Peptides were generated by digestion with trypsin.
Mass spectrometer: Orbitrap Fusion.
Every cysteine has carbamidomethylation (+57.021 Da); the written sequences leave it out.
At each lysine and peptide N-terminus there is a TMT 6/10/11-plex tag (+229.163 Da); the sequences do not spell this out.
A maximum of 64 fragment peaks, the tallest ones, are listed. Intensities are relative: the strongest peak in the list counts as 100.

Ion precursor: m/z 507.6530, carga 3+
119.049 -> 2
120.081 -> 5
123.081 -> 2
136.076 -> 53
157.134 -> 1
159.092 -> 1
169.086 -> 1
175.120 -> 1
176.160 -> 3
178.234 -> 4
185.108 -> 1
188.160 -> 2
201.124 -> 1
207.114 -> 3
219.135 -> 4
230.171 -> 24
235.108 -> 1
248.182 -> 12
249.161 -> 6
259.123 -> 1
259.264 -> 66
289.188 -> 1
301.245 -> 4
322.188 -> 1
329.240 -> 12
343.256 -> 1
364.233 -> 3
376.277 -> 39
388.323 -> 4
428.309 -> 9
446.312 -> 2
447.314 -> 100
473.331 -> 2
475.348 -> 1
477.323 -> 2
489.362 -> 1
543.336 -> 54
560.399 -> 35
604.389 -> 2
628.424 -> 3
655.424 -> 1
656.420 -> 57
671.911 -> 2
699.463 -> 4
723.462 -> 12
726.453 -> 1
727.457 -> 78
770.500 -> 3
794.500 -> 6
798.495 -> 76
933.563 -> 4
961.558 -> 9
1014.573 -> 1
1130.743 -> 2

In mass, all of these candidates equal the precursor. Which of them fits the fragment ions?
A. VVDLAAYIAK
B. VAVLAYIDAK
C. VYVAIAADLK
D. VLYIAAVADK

Answer: A

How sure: 99%
Marked peaks: immonium Y = 136.076, int. AY-CO = 207.114, tag ion = 230.171, int. AY = 235.108, a(1) = 301.245, b(1) = 329.240, y(1) = 376.277, b(2) = 428.309, y(2) = 447.314, b(3) = 543.336, y(3) = 560.399, a(4) = 628.424, b(4) = 656.420, a(5) = 699.463, y(4) = 723.462, b(5) = 727.457, a(6) = 770.500, y(5) = 794.500, b(6) = 798.495, a(7) = 933.563, b(7) = 961.558